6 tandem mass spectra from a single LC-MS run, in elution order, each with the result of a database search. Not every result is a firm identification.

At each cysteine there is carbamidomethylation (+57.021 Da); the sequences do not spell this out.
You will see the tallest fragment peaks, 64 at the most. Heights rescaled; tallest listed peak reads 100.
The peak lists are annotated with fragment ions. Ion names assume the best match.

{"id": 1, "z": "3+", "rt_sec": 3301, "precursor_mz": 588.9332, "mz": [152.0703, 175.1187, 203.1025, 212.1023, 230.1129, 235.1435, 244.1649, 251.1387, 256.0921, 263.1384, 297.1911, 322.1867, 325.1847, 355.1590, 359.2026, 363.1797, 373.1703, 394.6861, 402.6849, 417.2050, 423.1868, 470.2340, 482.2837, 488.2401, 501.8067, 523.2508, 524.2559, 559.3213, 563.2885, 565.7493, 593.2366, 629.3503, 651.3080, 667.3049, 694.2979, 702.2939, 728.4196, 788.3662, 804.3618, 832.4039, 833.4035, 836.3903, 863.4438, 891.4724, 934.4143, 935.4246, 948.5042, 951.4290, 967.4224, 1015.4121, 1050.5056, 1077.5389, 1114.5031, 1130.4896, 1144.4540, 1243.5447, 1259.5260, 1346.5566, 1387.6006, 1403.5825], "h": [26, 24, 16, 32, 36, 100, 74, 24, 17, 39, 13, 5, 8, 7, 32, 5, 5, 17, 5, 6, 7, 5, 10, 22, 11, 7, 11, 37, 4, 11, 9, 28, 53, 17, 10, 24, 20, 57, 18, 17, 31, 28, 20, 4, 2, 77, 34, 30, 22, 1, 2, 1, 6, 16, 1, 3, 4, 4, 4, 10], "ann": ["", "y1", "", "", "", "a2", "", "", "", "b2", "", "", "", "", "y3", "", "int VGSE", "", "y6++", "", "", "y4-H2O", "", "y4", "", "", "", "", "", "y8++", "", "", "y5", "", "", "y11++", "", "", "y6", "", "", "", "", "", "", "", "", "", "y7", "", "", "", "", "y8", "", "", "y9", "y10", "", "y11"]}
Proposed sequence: VYVGSEYYH[+15.9949]YESPR (leaning, 70%)

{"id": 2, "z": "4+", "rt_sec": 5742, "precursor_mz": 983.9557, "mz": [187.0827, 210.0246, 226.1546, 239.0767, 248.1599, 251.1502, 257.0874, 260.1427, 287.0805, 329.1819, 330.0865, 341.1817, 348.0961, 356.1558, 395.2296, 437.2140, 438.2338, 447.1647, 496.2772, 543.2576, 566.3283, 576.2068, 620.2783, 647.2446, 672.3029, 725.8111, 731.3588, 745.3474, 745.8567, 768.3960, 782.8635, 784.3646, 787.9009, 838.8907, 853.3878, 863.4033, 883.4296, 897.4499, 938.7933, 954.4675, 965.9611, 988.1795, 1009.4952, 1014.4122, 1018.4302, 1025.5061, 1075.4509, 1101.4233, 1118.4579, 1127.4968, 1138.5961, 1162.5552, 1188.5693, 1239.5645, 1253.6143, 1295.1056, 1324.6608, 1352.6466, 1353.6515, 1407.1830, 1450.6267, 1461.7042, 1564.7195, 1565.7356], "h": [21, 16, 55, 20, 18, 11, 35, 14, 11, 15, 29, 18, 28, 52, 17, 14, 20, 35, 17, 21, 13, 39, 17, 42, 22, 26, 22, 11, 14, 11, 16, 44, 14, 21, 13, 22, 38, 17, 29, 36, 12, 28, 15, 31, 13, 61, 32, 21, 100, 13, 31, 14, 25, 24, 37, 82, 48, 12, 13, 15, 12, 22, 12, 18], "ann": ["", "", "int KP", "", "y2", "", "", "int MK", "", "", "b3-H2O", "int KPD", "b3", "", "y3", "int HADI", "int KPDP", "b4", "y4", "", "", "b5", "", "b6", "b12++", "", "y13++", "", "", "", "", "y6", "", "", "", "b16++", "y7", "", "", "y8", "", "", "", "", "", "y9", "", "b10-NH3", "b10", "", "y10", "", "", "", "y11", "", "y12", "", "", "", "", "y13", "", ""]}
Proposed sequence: [+43.0058]-GSCVEAMKPDPKPDGLSEH[+15.9949]YDVHADIAAVCQTFTK (doubtful, 30%)

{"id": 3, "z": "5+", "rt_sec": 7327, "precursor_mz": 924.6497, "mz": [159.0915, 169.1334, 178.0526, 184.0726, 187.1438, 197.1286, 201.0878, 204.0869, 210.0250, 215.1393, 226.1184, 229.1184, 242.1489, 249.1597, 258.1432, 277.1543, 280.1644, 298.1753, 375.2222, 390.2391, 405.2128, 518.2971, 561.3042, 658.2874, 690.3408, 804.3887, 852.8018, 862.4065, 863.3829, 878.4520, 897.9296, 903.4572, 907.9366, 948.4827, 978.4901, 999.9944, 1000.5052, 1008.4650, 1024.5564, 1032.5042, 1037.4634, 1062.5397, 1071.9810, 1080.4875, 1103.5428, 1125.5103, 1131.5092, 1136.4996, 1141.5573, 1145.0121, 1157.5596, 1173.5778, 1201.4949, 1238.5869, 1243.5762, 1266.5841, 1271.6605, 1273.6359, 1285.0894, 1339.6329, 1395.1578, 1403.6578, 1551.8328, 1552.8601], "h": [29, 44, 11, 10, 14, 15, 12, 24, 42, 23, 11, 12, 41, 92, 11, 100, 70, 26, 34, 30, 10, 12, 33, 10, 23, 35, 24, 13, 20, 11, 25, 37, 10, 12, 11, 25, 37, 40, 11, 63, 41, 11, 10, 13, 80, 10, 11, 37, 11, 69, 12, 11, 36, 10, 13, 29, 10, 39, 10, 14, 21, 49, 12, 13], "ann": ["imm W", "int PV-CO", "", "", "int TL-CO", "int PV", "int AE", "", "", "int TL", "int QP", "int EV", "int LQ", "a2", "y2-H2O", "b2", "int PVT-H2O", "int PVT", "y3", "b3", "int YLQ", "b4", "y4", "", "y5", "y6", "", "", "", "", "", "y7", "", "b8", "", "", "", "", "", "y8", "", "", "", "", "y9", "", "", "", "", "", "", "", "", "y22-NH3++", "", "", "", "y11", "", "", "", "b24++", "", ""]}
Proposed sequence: LYLQPGFEPKPEFVHQSQDAYDSEPVTLEGLAEVNEWVEK isolated at M+1 (tentative, 55%); or LYLQPGFEPKPEFVHQ[+0.9840]SQDAYDSEPVTLEGLAEVNEWVEK (doubtful, 20%); or LYLQPGFEPKPEFVHQSQ[+0.9840]DAYDSEPVTLEGLAEVNEWVEK (doubtful, 5%)

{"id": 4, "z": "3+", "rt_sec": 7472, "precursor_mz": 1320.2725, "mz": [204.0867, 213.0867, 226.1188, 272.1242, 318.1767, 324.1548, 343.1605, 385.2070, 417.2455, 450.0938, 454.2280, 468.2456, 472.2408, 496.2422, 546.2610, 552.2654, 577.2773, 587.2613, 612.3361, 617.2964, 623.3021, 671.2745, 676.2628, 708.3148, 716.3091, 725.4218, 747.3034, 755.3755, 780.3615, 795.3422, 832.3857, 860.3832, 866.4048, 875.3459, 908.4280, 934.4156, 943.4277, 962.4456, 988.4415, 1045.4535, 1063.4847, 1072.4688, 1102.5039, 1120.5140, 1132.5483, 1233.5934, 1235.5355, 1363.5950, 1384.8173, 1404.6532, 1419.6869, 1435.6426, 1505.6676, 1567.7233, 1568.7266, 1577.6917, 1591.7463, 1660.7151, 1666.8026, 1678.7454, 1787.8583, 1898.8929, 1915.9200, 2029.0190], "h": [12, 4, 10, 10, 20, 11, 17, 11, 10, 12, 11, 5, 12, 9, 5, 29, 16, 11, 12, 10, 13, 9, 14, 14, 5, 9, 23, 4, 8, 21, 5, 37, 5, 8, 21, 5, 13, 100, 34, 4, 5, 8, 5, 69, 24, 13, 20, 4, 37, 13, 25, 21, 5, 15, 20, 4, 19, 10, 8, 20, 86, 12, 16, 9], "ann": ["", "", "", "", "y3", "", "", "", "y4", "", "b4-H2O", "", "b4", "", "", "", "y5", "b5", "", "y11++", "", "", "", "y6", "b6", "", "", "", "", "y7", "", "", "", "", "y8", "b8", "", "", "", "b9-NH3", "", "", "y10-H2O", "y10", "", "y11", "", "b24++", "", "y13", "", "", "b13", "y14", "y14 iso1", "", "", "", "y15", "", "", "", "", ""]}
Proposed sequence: VDKEDEAFQESNLMHSIN[+0.9840]GFVYGNLPDLSMCVGNK (leaning, 75%); or VDKEDEAFQESNLMHSINGFVYGNLPDLSMCVGNK isolated at M+1 (doubtful, 10%)
Species: Salmo salar

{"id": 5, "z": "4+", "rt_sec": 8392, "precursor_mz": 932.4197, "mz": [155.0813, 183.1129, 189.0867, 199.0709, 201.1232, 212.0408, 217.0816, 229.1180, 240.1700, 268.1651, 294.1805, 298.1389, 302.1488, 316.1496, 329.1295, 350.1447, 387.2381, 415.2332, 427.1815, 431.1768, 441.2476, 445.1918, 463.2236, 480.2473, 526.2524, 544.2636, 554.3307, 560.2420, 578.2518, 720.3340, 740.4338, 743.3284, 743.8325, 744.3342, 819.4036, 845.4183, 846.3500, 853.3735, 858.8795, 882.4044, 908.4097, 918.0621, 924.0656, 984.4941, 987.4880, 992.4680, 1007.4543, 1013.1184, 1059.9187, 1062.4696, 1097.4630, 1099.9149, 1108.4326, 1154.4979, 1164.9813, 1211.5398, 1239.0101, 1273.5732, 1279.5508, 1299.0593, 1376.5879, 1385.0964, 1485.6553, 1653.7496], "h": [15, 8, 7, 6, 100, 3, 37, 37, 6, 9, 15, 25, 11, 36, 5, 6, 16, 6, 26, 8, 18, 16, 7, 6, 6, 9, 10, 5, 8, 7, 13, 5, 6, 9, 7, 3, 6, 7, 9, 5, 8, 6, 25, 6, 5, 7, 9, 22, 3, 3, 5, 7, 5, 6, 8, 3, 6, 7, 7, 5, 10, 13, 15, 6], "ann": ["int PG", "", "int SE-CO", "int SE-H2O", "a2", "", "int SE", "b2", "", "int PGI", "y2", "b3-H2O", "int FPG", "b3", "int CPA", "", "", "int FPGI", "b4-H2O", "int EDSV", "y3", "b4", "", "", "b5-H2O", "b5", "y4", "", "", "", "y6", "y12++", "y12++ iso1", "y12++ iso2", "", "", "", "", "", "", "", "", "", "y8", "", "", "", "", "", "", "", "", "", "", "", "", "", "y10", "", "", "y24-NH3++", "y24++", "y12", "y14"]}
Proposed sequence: DISEVFPGIPDHLDAAVVCPAPDCEEDSVIFFK and a calcium ion in place of two protons (+37.947 Da), position not fixed by the fragments (tentative, 40%)

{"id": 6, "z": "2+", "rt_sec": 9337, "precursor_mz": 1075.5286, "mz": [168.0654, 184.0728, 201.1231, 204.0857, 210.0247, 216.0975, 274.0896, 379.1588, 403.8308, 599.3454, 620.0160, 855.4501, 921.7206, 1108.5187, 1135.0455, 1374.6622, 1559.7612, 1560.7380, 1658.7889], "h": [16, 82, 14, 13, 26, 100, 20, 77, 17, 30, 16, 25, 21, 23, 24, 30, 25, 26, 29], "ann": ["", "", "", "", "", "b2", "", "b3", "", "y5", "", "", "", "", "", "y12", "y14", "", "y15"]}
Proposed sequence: TNYIVNAMEDIATDITLN[-17.0265]R (doubtful, 35%)

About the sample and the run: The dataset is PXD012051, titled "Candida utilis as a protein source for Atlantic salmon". The biological source of the sample is Salmo salar. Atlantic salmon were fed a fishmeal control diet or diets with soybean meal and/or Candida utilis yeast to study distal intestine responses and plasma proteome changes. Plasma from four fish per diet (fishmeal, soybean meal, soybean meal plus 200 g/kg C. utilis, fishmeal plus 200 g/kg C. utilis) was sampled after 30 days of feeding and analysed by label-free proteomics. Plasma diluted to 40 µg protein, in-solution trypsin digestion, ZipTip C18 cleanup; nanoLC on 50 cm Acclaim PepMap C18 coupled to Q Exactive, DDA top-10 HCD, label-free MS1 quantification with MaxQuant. Recorded for this sample: material: blood plasma. Enzyme used for proteolysis: trypsin. Instrument | Q Exactive.